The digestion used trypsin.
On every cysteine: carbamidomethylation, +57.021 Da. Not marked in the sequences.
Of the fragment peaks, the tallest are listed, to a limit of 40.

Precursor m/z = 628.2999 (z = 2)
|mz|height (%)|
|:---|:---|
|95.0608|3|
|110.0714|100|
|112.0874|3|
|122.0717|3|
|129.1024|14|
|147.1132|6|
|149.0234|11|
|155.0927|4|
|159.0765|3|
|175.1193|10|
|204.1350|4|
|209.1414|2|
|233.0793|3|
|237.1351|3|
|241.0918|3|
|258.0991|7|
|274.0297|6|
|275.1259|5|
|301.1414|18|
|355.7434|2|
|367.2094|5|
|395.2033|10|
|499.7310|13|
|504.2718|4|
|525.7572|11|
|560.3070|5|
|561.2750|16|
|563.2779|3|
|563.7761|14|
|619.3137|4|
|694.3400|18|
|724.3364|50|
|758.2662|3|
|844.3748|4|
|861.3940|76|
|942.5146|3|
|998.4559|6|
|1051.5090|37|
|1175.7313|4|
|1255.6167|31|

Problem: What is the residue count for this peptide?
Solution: Peptide length = 11 residues.

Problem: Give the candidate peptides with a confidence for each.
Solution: TGVHHYNGTNR
Probability correct: 99%

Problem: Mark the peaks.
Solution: 110.0714 -> H immonium, 112.0874 -> R-NH3 immonium, 159.0765 -> b2, 175.1193 -> y1, 209.1414 -> internal-VH-CO, 237.1351 -> internal-VH, 275.1259 -> internal-HH, 367.2094 -> a4, 395.2033 -> b4, 499.7310 -> y8++, 561.2750 -> y5, 724.3364 -> y6, 844.3748 -> y7-NH3, 861.3940 -> y7, 998.4559 -> y8

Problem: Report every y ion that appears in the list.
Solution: y1, y5, y6, y7 and y8.

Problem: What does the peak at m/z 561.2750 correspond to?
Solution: m/z 561.2750 = y5; the last 5 residues (NGTNR), charge 1+.